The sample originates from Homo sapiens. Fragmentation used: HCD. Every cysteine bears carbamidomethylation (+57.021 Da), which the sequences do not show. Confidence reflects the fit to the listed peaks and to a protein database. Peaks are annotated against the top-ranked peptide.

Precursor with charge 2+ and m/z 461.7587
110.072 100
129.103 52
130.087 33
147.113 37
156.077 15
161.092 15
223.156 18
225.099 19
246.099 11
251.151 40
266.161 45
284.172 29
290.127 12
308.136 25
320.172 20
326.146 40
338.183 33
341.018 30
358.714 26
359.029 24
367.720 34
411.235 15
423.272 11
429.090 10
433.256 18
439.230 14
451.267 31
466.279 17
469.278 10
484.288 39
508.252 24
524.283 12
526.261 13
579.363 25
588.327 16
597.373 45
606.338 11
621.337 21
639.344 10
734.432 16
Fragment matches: 110.072 -> immonium H; 129.103 -> y1-H2O; 597.373 -> y5; 266.161 -> y2-H2O; 251.151 -> internal-HL; 326.146 -> b3; 484.288 -> y4; 147.113 -> y1; 367.720 -> y6++; 130.087 -> y1-NH3; 338.183 -> internal-SHL; 451.267 -> internal-HLSI; 284.172 -> y2; 358.714 -> y6-H2O++; 308.136 -> b3-H2O; 579.363 -> y5-H2O; 508.252 -> b5-H2O; 621.337 -> b6-H2O; 320.172 -> internal-SHL-H2O; 225.099 -> internal-SH; 223.156 -> internal-HL-CO; 466.279 -> y4-H2O; 734.432 -> y6; 161.092 -> a2; 411.235 -> y7++; 439.230 -> b4; 526.261 -> b5; 639.344 -> b6
Peptide candidates: {"TSHLSIHK": "99%"}
Modifications: none; Chemical formula: C40H67N13O12; Mass error: -0.4 ppm; Measured neutral mass: 921.503 Da; Order not shown by the fragments: none